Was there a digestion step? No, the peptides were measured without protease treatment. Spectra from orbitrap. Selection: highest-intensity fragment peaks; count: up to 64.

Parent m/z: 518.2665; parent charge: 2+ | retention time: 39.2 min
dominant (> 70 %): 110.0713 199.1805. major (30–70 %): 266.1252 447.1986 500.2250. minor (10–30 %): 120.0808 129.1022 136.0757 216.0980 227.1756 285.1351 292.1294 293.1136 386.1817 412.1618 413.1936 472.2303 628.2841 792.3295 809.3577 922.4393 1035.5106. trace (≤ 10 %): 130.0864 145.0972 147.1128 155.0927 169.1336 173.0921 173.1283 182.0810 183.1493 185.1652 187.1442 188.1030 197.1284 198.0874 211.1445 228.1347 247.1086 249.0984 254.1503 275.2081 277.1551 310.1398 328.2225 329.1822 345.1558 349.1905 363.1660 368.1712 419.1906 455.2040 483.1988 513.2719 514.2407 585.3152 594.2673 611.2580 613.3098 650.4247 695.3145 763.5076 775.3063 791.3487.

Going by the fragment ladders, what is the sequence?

Taking the precursor at m/z 518.2665 with its charge of 2+, we get a neutral mass of 1034.518 Da.

y series, read from the C-terminus, beginning at water plus a proton (19.018):
y1 182.0810: +163.0632 = Y
y2 310.1398: +128.0588 = Q
y3 447.1986: +137.0588 = H
y4 594.2673: +147.0687 = F
y5 695.3145: +101.0472 = T
y6 809.3577: +114.0432 = N
y7 922.4393: +113.0816 = L/I
Beyond the last y ion, up to the whole peptide (MH+): 113.09 = L/I

So the match is IINTFHQY, and its mass works out to 1034.519 Da. The ladders do not distinguish L from I.

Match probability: 0.99
Explained peaks:
y1 +Y: 182.0810
y2 +Q: 310.1398
y3 +H: 447.1986
y4 +F: 594.2673
y5 +T: 695.3145
y6 +N: 809.3577
y7 +I: 922.4393
b2 +II: 227.1756
y2-18: 292.1294
y2-17: 293.1136
y6-18: 791.3487
y6-17: 792.3295
a2: 199.1805
NT-28 internal: 188.1030
NT-18 internal: 198.0874
NT internal: 216.0980
IN internal: 228.1347
HQ internal: 266.1252
FH internal: 285.1351
INT internal: 329.1822
NTF-18 internal: 345.1558
NTF internal: 363.1660
TFH-18 internal: 368.1712
TFH internal: 386.1817
FHQ internal: 413.1936
NTFH internal: 500.2250
TFHQ internal: 514.2407
imm. H: 110.0713
imm. F: 120.0808
imm. Y: 136.0757